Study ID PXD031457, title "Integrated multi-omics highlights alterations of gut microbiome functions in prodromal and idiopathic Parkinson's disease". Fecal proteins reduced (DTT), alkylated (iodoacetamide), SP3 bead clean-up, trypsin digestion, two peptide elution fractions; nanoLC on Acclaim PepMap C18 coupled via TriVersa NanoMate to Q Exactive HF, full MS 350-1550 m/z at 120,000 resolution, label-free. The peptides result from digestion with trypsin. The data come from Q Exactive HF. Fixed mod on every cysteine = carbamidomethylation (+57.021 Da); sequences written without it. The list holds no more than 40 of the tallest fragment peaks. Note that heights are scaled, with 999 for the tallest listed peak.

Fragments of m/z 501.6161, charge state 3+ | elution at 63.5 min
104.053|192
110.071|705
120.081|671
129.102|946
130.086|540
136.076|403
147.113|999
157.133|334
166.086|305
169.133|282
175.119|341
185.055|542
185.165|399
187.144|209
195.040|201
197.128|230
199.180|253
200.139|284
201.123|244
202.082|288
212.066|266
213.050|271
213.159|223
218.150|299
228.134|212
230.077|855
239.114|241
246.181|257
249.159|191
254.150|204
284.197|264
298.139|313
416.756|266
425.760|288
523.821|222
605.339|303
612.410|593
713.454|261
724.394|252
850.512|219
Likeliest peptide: DNINPVHTPGVLVK
Match confidence: very high, 99%
Molecular formula: C67H111N19O20; Error: +0.8 ppm; Share of listed intensity explained: 63%; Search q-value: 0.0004; Stretches of unproven order: D1-N2, I3-N4, P5-V6, P9-L12
Ions assigned:
y1	147.113
y2	246.181
y6	612.410
y7	713.454
y8	850.512
y8++	425.760
y10++	523.821
b2	230.077
y1-H2O	129.102
y1-NH3	130.086
y8-H2O++	416.756
b2-H2O	212.066
b2-NH3	213.050
a2	202.082
PV-CO internal	169.133
VL-CO internal	185.165
PV internal	197.128
NI-CO internal	200.139
VL internal	213.159
NI internal	228.134
HT internal	239.114
PGV internal	254.150
imm(H)	110.071